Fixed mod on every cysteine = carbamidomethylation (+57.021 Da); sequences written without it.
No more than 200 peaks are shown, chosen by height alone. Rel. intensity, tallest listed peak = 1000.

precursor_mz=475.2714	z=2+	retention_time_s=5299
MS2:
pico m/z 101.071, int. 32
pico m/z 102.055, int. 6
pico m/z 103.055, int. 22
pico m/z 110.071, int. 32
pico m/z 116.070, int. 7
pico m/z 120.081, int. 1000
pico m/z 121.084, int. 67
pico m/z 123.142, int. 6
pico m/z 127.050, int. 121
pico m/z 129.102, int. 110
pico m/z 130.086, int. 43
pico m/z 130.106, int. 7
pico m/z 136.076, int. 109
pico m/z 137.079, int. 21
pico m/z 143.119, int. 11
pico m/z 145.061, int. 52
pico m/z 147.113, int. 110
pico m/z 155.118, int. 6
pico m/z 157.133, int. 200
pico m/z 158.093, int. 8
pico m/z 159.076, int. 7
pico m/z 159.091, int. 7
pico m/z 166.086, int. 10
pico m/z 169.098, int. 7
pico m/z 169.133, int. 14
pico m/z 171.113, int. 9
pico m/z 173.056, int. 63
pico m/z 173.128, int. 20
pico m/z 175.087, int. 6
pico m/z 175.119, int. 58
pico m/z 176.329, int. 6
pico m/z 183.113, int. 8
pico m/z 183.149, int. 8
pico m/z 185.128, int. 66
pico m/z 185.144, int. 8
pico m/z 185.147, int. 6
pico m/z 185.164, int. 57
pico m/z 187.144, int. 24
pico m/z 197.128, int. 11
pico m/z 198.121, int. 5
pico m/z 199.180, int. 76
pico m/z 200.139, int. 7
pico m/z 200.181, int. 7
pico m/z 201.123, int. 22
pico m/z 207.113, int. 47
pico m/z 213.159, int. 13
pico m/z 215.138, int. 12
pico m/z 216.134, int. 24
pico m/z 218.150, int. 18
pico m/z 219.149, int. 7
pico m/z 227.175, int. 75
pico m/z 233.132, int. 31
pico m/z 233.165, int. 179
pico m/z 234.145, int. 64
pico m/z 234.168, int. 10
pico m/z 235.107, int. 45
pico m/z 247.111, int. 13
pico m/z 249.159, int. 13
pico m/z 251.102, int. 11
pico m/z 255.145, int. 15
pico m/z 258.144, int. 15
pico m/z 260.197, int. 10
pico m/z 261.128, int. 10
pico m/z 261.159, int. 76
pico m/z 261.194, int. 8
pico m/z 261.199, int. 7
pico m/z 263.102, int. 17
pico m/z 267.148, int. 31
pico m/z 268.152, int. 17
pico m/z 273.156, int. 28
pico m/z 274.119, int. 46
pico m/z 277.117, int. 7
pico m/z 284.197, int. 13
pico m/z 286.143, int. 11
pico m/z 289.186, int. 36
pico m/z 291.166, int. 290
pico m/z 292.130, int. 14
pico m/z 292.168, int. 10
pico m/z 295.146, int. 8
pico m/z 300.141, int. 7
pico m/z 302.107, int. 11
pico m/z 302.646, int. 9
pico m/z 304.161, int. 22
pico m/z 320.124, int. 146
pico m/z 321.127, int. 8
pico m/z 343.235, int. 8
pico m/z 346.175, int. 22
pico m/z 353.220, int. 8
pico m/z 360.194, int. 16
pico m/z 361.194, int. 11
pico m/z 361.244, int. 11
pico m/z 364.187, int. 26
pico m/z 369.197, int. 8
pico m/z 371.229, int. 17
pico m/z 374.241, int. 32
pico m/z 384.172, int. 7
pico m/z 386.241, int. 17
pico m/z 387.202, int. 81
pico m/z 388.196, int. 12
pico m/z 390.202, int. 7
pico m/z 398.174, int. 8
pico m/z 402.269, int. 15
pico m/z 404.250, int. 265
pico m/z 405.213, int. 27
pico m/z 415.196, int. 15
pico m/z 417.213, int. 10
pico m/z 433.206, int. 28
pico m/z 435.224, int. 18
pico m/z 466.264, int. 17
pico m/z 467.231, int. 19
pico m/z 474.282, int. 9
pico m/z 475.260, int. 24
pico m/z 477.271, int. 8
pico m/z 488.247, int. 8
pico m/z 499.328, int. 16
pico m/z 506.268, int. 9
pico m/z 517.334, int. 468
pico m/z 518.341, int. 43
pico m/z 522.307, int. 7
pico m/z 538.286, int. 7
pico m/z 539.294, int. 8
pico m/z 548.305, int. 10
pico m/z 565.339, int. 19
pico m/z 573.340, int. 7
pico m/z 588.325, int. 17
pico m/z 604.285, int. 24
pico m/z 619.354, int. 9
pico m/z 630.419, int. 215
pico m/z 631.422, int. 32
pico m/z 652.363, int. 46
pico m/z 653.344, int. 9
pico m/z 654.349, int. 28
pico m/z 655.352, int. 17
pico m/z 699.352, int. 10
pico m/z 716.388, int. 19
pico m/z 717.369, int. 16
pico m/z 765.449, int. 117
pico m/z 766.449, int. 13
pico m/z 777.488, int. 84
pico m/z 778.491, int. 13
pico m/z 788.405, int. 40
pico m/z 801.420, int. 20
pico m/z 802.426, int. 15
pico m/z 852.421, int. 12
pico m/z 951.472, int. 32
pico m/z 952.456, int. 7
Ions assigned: 120.08 (immonium F); 517.33 (y5); 291.17 (y3); 404.25 (y4); 630.42 (y6); 233.17 (FI-CO internal); 320.12 (b3); 147.11 (y1); 129.10 (y1-H2O); 777.49 (y7); 261.16 (FI internal); 199.18 (II-CO internal); 227.18 (II internal); 121.08 (immonium F M+1); 234.15 (y2); 173.06 (b2); 145.06 (a2); 235.11 (DF-CO internal); 518.34 (y5 M+1); 130.09 (y1-NH3); 374.24 (FII internal); 631.42 (y6 M+1); 433.21 (b4); 273.16 (y3-H2O); 405.21 (a4); 216.13 (y2-H2O); 371.23 (IIGS internal); 263.10 (DF internal); 466.26 (parent-H2O^2+); 386.24 (y4-H2O); 499.33 (y5-H2O); 258.14 (IGS internal); 415.20 (b4-H2O); 292.13 (a3); 284.20 (IIG internal); 778.49 (y7 M+1); 143.12 (IG-CO internal); 292.17 (y3 M+1); 234.17 (FI-CO internal M+1); 171.11 (IG internal); 321.13 (b3 M+1); 130.11 (y1-H2O M+1); 200.18 (II-CO internal M+1)
ID: GDFIIIGSK
P(correct): 0.99
Mods: none; Chemical formula: C44H72N10O13; Calculated mass: 948.5280 Da; Precursor mass error: +0.2 ppm; Bonds covered: 7 of 8; Source protein: Acylglycerol kinase, mitochondrial (Agk, Q9ESW4); Residues: 342-350; Taxon: Mus musculus; Precursor neutral mass: 948.528 Da; Order not shown by the fragments: G1-D2

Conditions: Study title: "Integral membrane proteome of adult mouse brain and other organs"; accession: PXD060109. Species sampled: Mus musculus. The sample: genotype: wild type; material: forebrain; extract: integral membrane fraction (carbonate-extracted); time: adult. Digestion: trypsin.